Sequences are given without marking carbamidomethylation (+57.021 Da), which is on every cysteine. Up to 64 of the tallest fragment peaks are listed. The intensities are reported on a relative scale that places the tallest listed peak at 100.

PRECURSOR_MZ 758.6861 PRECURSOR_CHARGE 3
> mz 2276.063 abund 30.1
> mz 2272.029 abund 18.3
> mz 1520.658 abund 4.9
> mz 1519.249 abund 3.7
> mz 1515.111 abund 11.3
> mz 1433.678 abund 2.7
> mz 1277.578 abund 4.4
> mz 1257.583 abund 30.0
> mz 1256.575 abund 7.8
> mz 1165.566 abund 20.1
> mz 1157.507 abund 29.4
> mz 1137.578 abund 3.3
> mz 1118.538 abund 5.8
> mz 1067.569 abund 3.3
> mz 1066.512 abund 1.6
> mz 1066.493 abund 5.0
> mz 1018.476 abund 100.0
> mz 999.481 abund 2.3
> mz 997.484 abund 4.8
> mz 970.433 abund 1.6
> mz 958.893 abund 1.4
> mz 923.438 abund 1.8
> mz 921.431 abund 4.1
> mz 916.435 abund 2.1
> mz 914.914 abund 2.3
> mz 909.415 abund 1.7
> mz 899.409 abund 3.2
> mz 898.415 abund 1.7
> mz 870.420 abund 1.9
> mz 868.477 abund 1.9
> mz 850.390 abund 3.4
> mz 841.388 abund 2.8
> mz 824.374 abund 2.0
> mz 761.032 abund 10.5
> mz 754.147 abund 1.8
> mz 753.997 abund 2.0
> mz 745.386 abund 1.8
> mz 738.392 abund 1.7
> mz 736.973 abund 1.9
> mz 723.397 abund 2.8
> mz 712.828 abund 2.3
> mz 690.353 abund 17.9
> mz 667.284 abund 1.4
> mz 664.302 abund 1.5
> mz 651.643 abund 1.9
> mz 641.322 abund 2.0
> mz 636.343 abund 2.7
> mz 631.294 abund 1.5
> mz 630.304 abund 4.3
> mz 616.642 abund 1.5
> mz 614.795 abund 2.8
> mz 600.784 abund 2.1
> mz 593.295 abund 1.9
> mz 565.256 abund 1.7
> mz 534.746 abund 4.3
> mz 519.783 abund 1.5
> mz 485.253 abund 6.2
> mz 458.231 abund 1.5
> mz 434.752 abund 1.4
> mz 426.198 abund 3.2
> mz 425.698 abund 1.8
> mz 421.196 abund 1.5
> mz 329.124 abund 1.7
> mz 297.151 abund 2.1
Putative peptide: HYYYK[hydroxyisobutyryl]GVCVPACPPGTYR (confidence 90%)
Elemental formula: C104H148N26O28S2; Calculated mass: 2273.0398 Da; Mass error: -1.5 ppm; Intensity explained: 47%; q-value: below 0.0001; Protein: Insulin-like growth factor 1 receptor (Igf1r, Q60751); Organism: Mus musculus; Residues the ladder does not order: H1-K5, P14-R18
Explained peaks: y5++ (297.151) | b5++ (421.196) | y7++ (425.698) | y5 (593.295) | y6 (690.353) | b11++ (712.828) | b5-NH3 (824.374) | b5 (841.388) | y7 (850.390) | a6 (870.420) | b6 (898.415) | b15-H2O++ (909.415) | y8 (921.431) | b7 (997.484) | y9 (1018.476) | b8 (1157.507) | b9 (1256.575) | y11 (1277.578) | y13 (1433.678)

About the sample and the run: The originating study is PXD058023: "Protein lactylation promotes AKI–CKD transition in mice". In terms of species, the sample is from Mus musculus. Recorded for this sample: material: kidney. Proteolysis was carried out with trypsin. Note that the instrument was timsTOF Pro. The peak lists were processed by MaxQuant, which moves fragments of known charge to their 1+ m/z.